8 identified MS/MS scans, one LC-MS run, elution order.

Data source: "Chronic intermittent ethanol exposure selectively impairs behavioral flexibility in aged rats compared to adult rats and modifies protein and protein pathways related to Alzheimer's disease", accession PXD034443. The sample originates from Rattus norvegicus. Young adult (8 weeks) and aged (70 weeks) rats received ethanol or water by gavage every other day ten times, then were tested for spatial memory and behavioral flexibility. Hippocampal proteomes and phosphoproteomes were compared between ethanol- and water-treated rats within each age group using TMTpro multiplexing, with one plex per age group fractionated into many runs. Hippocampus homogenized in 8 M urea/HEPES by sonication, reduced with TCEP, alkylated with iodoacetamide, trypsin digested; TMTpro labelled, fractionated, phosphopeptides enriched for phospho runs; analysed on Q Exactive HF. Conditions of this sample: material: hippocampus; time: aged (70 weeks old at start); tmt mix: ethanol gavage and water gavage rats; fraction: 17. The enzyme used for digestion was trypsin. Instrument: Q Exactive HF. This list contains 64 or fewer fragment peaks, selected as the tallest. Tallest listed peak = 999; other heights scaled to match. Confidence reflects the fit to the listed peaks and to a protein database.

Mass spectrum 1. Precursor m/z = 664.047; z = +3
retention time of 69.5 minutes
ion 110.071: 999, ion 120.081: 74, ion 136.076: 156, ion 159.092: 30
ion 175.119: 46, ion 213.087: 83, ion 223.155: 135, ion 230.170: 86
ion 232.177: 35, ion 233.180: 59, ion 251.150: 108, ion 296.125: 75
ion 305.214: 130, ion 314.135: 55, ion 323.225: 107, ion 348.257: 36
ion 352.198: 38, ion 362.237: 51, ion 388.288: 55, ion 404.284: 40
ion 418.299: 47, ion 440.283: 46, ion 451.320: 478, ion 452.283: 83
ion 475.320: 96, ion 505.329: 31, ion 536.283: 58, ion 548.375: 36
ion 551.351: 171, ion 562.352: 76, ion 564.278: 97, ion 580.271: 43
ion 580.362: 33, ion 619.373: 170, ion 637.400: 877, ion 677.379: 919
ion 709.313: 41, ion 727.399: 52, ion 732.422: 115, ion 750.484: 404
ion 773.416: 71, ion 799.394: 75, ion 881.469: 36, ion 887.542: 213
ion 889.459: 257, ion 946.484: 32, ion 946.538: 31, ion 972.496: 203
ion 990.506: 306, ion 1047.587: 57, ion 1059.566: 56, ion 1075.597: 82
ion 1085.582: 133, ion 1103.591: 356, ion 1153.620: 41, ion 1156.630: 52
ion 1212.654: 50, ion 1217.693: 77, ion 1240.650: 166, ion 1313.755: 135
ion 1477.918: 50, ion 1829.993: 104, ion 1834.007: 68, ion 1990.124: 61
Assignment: [TMTpro]-GISDPDTLHIWK[TMTpro] [confident, 99%]
Molecular formula: C79[13C]14H146N18[15N]4O25
Share of listed intensity explained: 74%
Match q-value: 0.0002
Identified fragments: 451.320: y_1, 637.400: y_2, 750.484: y_3, 887.542: y_4, 1313.755: y_8, 362.237: b_1, 475.320: b_2, 562.352: b_3, 677.379: b_4, 889.459: b_6, 990.506: b_7, 1103.591: b_8, 1240.650: b_9, 972.496: b_7-H2O, 1085.582: b_8-H2O, 1075.597: a_8, 1212.654: a_9, 1990.124: parent, 213.087: int DP, 223.155: int LH-CO, 251.150: int LH, 296.125: int PDT-H2O, 314.135: int PDT, 352.198: int TLH, 564.278: int PDTLH, 110.071: imm H, 159.092: imm W, 305.214: intact tag

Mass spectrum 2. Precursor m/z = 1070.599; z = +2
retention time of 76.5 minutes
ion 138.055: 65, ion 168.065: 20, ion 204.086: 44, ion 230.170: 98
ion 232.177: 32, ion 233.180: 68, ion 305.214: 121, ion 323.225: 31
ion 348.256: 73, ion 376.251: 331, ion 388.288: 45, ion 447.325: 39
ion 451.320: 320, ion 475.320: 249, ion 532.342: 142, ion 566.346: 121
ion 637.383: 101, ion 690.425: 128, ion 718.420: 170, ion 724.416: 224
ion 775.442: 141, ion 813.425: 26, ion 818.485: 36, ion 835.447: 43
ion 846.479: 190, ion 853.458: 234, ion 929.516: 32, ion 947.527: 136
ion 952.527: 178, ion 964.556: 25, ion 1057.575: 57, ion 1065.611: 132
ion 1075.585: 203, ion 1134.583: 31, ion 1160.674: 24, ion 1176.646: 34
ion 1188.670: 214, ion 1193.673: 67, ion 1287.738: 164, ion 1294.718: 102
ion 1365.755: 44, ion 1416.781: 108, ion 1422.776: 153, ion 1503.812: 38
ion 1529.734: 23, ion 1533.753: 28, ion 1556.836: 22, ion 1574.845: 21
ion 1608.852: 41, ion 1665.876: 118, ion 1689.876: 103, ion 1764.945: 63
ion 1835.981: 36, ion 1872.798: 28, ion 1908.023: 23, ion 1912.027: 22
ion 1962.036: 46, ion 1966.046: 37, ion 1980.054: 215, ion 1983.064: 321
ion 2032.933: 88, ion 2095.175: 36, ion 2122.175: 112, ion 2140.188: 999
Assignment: [TMTpro]-AVGWGATQLVESADK[TMTpro] [confident, 99%]
Molecular formula: C83[13C]14H156N20[15N]4O29
Share of listed intensity explained: 79%
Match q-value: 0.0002
Protein: Huntingtin-interacting protein 1-related protein (Hip1r, Q99PW9)
Protein positions: 889-903
Identified fragments: 451.320: y_1, 566.346: y_2, 637.383: y_3, 724.416: y_4, 853.458: y_5, 952.527: y_6, 1065.611: y_7, 1193.673: y_8, 1294.718: y_9, 1365.755: y_10, 1422.776: y_11, 1608.852: y_12, 1665.876: y_13, 1764.945: y_14, 376.251: b_1, 475.320: b_2, 532.342: b_3, 718.420: b_4, 775.442: b_5, 846.479: b_6, 947.527: b_7, 1075.585: b_8, 1188.670: b_9, 1287.738: b_10, 1416.781: b_11, 1503.812: b_12, 1574.845: b_13, 1689.876: b_14, 835.447: y_5-H2O, 1176.646: y_8-NH3, 929.516: b_7-H2O, 1057.575: b_8-H2O, 1556.836: b_13-H2O, 348.256: a_1, 447.325: a_2, 690.425: a_4, 818.485: a_6, 1160.674: a_9, 2140.188: parent, 305.214: intact tag

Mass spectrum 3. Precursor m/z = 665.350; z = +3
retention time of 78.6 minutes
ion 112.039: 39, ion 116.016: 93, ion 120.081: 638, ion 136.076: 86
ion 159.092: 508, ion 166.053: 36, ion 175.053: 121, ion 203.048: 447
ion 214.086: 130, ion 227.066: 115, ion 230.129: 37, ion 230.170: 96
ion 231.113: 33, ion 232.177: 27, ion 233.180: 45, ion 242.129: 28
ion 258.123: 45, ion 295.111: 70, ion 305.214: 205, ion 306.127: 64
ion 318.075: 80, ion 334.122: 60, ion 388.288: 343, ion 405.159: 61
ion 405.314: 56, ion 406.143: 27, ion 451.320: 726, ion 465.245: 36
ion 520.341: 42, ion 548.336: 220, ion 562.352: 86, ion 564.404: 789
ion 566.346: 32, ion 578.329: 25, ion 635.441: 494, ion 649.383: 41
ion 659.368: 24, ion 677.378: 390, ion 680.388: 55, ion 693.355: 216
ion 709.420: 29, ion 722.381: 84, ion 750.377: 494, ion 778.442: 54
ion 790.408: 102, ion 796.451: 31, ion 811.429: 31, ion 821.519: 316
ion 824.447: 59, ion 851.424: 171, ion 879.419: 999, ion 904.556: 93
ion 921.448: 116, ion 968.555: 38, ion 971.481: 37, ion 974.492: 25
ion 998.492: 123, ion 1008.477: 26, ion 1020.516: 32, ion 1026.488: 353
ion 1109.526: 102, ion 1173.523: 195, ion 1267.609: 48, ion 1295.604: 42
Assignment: [Acetyl]-C[Carbamidomethyl]DK[TMTpro]EFM[Oxidation]WALK[TMTpro] [confident, 99%]
Molecular formula: C78[13C]14H142N16[15N]4O24S2
Share of listed intensity explained: 80%
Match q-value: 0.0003
Protein: Myotrophin (Mtpn, P62775)
Protein positions: 2-11
Identified fragments: 451.320: y_1, 564.404: y_2, 635.441: y_3, 821.519: y_4, 968.555: y_5, 203.048: b_1, 318.075: b_2, 750.377: b_3, 879.419: b_4, 1026.488: b_5, 1173.523: b_6, 904.556: y_5-CH4SO, 1008.477: b_5-H2O, 1109.526: b_6-CH4SO, 1295.604: b_7-CH4SO, 175.053: a_1, 722.381: a_3, 851.424: a_4, 998.492: a_5, 230.129: int WA-CO, 258.123: int WA, 295.111: int FM[Oxidation], 306.127: int M[Oxidation]W-CO, 334.122: int M[Oxidation]W, 405.159: int M[Oxidation]WA, 520.341: int DK[TMTpro]-CO, 548.336: int DK[TMTpro], 562.352: int K[TMTpro]E, 659.368: int DK[TMTpro]E-H2O, 677.378: int DK[TMTpro]E, 709.420: int K[TMTpro]EF, 824.447: int DK[TMTpro]EF, 120.081: imm F, 159.092: imm W, 305.214: intact tag
Further peaks fit a co-eluting peptide: [TMTpro]-C[Carbamidomethyl]LDPMVYMNDK[TMTpro] [z=3] - 566.346: y_2, 578.329: b_2, 680.388: y_3, 693.355: b_3, 790.408: b_4, 811.429: y_4, 921.448: b_5, 974.492: y_5, 1020.516: b_6

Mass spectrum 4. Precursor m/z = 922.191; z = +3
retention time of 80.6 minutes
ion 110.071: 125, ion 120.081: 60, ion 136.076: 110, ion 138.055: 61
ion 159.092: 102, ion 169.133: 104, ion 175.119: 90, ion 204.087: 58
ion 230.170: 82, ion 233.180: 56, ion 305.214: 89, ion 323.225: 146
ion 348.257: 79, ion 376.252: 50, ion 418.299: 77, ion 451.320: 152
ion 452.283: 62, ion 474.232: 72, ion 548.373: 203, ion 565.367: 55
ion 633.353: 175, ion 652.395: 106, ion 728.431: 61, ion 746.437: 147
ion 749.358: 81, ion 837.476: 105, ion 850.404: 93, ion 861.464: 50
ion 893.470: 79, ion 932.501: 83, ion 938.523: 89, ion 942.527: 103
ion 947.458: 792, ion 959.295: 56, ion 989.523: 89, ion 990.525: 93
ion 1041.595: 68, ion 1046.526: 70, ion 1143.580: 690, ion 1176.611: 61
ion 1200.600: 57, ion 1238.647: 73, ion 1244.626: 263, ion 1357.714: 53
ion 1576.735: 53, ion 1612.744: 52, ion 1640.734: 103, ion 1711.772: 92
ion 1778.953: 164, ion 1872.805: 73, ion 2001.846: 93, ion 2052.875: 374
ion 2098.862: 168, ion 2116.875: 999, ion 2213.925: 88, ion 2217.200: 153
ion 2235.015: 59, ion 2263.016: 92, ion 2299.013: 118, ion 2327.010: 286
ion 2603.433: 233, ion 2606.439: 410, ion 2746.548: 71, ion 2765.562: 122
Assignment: [TMTpro]-FIYVDVLNEEEEK[TMTpro]PK[TMTpro] [probable, 90%]
Molecular formula: C109[13C]21H205N21[15N]6O37
Share of listed intensity explained: 12%
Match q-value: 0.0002
Identified fragments: 451.320: y_1, 548.373: y_2, 452.283: b_1, 565.367: b_2, 728.431: b_3, 942.527: b_5, 1041.595: b_6, 2217.200: b_13, 120.081: imm F, 136.076: imm Y, 305.214: intact tag

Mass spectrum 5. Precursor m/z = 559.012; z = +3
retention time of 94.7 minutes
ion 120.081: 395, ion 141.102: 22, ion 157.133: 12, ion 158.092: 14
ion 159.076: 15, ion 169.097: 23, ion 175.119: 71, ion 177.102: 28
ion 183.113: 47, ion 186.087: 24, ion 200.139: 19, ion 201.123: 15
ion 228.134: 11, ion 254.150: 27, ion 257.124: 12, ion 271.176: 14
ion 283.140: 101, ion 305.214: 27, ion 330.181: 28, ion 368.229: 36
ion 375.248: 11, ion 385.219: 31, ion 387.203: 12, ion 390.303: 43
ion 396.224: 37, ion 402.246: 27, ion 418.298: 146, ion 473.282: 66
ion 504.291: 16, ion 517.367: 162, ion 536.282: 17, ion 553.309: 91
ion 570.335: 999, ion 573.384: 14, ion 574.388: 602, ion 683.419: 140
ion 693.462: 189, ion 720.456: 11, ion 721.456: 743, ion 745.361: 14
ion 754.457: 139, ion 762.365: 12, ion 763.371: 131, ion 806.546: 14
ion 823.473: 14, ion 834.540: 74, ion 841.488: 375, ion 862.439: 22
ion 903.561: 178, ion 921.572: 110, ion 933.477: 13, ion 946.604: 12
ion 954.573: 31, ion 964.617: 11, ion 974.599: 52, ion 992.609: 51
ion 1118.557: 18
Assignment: [TMTpro]-LVGFISAIPANIR [confident, 99%]
Molecular formula: C72[13C]7H132N18[15N]2O19
Share of listed intensity explained: 92%
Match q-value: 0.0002
Protein: Glycylpeptide N-tetradecanoyltransferase (Nmt2, A0A8I5ZLL5)
Protein positions: 255-267
Identified fragments: 175.119: y_1, 402.246: y_3, 473.282: y_4, 570.335: y_5, 683.419: y_6, 754.457: y_7, 841.488: y_8, 954.573: y_9, 418.298: b_1, 517.367: b_2, 574.388: b_3, 721.456: b_4, 834.540: b_5, 921.572: b_6, 992.609: b_7, 158.092: y_1-NH3, 271.176: y_2-NH3, 385.219: y_3-NH3, 553.309: y_5-NH3, 823.473: y_8-H2O, 903.561: b_6-H2O, 974.599: b_7-H2O, 390.303: a_1, 693.462: a_4, 806.546: a_5, 964.617: a_7, 141.102: int PA-CO, 159.076: int SA, 169.097: int PA, 183.113: int IS-H2O, 186.087: int AN, 200.139: int NI-CO, 201.123: int IS, 228.134: int NI, 283.140: int PAN, 396.224: int IPAN, 120.081: imm F, 305.214: intact tag

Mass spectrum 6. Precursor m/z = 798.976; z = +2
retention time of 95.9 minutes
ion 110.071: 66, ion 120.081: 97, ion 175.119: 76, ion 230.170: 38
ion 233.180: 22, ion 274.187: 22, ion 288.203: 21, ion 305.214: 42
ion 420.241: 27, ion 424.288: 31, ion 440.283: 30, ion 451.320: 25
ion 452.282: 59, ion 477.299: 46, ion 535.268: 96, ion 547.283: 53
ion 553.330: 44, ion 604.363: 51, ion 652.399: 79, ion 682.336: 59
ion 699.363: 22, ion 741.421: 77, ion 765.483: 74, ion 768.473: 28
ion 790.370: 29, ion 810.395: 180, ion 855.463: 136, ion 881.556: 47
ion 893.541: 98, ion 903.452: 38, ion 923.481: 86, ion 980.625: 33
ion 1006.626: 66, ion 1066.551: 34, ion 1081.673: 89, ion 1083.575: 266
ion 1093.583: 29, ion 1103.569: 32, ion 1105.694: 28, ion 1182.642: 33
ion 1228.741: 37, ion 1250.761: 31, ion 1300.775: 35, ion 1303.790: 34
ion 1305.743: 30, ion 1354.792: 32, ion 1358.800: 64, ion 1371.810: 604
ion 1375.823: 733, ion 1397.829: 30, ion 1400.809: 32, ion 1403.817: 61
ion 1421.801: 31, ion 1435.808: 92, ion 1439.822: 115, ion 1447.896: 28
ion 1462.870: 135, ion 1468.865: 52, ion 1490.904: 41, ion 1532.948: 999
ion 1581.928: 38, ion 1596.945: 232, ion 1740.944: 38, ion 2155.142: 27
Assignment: [TMTpro]-FTVIQLVGM[Oxidation]LR [probable, 90%]
Molecular formula: C67[13C]7H126N16[15N]2O18S
Share of listed intensity explained: 19%
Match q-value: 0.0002
Identified fragments: 175.119: y_1, 288.203: y_2, 452.282: b_1, 553.330: b_2, 652.399: b_3, 765.483: b_4, 893.541: b_5, 1006.626: b_6, 1105.694: b_7, 768.473: y_7-CH4SO, 881.556: y_8-CH4SO, 980.625: y_9-CH4SO, 1081.673: y_10-CH4SO, 424.288: a_1, 1596.945: parent, 120.081: imm F, 305.214: intact tag

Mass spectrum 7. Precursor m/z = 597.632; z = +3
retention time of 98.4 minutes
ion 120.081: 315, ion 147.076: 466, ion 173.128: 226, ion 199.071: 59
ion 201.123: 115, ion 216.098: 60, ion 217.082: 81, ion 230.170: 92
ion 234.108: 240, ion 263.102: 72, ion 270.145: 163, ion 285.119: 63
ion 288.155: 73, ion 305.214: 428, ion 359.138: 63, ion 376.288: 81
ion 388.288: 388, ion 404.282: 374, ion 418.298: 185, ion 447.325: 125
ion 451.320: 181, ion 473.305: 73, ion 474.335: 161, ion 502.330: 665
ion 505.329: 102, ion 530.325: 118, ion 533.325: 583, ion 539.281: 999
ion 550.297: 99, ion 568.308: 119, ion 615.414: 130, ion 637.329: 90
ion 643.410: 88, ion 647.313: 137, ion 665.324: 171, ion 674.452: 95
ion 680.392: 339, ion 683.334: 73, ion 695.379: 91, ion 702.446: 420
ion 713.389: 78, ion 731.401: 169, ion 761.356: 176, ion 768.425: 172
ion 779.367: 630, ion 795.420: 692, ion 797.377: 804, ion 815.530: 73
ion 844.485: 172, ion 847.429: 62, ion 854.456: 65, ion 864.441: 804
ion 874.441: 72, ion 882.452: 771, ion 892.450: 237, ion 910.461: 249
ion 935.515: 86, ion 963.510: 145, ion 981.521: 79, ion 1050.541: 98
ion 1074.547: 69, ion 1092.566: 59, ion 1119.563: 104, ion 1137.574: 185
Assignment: [TMTpro]-IDFDSVSSIMASSQ [confident, 99%]
Molecular formula: C70[13C]7H124N16[15N]2O28S
Share of listed intensity explained: 41%
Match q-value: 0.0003
Protein: Eukaryotic translation initiation factor 3, subunit 12 (Predicted), isoform CRA_b (Eif3s12_predicted, A6J9M4)
Protein positions: 94-107
Identified fragments: 147.076: y_1, 234.108: y_2, 418.298: b_1, 533.325: b_2, 680.392: b_3, 795.420: b_4, 882.452: b_5, 981.521: b_6, 216.098: y_2-H2O, 217.082: y_2-NH3, 864.441: b_5-H2O, 963.510: b_6-H2O, 1050.541: b_7-H2O, 1137.574: b_8-H2O, 505.329: a_2, 854.456: a_5, 270.145: int SSI-H2O, 288.155: int SSI, 120.081: imm F, 305.214: intact tag

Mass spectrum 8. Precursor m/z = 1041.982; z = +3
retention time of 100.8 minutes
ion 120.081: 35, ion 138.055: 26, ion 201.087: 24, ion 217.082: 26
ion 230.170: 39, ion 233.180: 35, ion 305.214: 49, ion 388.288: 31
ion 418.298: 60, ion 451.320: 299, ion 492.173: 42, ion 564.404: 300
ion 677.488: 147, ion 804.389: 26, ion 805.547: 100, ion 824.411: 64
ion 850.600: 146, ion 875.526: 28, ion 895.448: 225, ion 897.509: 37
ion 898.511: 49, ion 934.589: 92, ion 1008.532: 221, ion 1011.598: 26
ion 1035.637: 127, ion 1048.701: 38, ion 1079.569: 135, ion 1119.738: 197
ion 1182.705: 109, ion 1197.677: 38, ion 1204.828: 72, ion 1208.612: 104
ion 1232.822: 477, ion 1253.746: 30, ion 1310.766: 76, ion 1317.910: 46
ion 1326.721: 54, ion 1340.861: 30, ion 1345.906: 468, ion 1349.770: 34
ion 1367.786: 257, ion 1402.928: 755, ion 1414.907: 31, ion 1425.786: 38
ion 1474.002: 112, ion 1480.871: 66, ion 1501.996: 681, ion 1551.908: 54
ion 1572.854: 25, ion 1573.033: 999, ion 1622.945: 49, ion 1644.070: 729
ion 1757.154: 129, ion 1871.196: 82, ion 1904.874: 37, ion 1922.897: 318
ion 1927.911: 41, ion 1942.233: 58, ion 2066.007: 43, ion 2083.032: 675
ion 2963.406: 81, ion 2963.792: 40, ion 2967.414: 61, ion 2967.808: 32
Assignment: [TMTpro]-IK[TMTpro]PTALIGVAAIGGAFTEQILK[TMTpro] [confident, 99%]
Molecular formula: C127[13C]21H250N28[15N]6O37
Share of listed intensity explained: 72%
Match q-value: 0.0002
Protein: NADP-dependent malic enzyme (Me1, P13697)
Protein positions: 371-392
Identified fragments: 451.320: y_1, 564.404: y_2, 677.488: y_3, 805.547: y_4, 934.589: y_5, 1035.637: y_6, 1182.705: y_7, 1253.746: y_8, 1310.766: y_9, 1367.786: y_10, 1480.871: y_11, 1551.908: y_12, 1622.945: y_13, 418.298: b_1, 850.600: b_2, 1048.701: b_4, 1119.738: b_5, 1232.822: b_6, 1345.906: b_7, 1402.928: b_8, 1501.996: b_9, 1573.033: b_10, 1644.070: b_11, 1757.154: b_12, 1871.196: b_14, 1942.233: b_15, 1349.770: y_10-H2O, 1204.828: a_6, 1317.910: a_7, 1474.002: a_9, 120.081: imm F, 305.214: intact tag